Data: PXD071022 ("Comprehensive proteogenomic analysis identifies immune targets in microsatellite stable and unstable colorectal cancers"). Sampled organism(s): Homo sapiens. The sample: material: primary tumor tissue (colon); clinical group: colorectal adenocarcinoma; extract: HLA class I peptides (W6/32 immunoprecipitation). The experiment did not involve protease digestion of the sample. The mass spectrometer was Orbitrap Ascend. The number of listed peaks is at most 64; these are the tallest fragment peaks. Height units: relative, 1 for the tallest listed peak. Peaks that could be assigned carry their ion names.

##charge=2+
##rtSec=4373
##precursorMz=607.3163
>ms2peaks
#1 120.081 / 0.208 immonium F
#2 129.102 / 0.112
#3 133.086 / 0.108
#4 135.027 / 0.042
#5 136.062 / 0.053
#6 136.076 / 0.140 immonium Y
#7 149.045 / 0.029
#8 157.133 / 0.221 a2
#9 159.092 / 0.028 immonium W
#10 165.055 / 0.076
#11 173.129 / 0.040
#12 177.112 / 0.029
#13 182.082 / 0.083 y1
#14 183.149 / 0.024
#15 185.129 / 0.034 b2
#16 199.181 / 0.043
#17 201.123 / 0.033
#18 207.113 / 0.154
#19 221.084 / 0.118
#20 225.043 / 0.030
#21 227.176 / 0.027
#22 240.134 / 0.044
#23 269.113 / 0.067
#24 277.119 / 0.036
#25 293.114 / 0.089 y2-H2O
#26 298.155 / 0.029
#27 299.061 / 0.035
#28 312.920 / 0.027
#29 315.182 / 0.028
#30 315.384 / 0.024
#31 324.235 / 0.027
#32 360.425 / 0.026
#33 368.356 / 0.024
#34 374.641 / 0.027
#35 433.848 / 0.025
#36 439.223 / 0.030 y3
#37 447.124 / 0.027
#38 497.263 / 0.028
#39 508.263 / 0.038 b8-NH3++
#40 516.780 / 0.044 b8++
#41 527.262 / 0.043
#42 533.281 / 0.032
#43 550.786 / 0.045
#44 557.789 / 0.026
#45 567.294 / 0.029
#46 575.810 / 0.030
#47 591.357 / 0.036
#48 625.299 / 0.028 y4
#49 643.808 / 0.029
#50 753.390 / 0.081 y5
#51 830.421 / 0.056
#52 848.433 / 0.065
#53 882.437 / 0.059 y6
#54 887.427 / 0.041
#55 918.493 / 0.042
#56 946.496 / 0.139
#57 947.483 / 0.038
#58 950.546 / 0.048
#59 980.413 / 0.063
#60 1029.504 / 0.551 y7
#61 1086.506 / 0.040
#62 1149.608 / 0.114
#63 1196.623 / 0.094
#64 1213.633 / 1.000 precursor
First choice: AIFEKWKEY
Probability correct: 99%
Competing matches: nothing close
Chemical formula: C60H84N12O15; Calculated mass: 1212.6179 Da; Precursor mass error: +0.1 ppm; Bonds covered: 6 of 8; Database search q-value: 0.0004; Protein: Band 4.1-like protein 5 (EPB41L5, Q9HCM4); Species: Homo sapiens; Precursor neutral mass: 1212.618 Da